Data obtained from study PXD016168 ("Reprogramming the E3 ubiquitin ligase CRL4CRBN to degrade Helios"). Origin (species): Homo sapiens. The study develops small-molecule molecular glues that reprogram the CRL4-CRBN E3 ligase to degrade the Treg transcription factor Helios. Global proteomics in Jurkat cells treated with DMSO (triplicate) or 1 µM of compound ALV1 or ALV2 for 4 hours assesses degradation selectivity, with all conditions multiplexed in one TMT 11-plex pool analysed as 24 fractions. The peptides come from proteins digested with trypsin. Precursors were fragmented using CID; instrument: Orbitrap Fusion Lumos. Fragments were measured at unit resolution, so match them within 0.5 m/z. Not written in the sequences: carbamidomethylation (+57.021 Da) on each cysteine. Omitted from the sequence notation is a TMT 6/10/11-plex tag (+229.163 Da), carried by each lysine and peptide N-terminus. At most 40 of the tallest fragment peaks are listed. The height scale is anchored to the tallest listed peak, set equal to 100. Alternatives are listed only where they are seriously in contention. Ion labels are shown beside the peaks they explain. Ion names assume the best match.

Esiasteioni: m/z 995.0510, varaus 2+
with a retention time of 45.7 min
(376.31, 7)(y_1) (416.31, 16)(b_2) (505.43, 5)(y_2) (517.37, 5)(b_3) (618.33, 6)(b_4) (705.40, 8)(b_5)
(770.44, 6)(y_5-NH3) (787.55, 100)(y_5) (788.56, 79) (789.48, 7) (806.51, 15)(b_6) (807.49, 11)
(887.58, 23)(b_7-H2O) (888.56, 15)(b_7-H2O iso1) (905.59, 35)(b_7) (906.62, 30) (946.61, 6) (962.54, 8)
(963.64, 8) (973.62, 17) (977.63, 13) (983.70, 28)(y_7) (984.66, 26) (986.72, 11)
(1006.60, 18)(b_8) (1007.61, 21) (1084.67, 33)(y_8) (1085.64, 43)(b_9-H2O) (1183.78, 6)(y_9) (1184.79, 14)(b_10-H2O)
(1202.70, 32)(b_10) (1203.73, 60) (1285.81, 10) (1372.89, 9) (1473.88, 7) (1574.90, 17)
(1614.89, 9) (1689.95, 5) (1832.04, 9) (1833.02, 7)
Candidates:
  ADTTSTVTPVPGQEK [0.99]
Mods: only the fixed ones
Cleavages seen: 10 of 14
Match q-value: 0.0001
Protein match: Histone-lysine N-methyltransferase EHMT1 (EHMT1, Q9H9B1)
Location: 645-659
Species: Homo sapiens
Observed mass: 1988.087 Da